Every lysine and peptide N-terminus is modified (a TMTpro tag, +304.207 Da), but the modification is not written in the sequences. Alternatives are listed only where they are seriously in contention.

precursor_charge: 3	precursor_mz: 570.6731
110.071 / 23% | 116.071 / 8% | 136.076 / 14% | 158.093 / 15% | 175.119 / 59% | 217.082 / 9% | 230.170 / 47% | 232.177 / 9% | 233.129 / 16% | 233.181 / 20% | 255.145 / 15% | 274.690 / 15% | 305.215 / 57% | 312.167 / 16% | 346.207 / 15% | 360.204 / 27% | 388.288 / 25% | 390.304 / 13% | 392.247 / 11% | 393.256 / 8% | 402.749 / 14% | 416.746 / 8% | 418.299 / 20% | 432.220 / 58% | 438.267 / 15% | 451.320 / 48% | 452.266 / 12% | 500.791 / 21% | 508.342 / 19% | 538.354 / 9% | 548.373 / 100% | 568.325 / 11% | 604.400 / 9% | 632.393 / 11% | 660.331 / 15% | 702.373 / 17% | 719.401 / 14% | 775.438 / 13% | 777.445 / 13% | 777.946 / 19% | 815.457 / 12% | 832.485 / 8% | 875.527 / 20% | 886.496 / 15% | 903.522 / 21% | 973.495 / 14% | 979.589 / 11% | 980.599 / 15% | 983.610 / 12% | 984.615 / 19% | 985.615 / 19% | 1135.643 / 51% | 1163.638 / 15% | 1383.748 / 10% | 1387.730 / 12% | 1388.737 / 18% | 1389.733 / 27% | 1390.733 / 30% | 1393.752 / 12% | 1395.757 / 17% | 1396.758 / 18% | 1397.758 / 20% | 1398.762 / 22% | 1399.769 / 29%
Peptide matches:
  KALELDQER - fairly high, 90%
Modifications: only the fixed ones
Chemical formula: C62[13C]14H130N16[15N]4O23
Theoretical neutral mass: 1708.9969 Da
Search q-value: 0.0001
Measured neutral mass: 1708.997 Da
Peaks accounted for: {"175.119": "y1", "432.220": "y3", "660.331": "y5", "973.495": "y8", "158.093": "y1-NH3", "305.215": "whole tag"}

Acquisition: Biological source: Homo sapiens. Recorded for this sample: strain: LNCaP; material: nuclear lysate. The protease here was trypsin. Spectra were recorded on Orbitrap Exploris 480 using HCD fragmentation.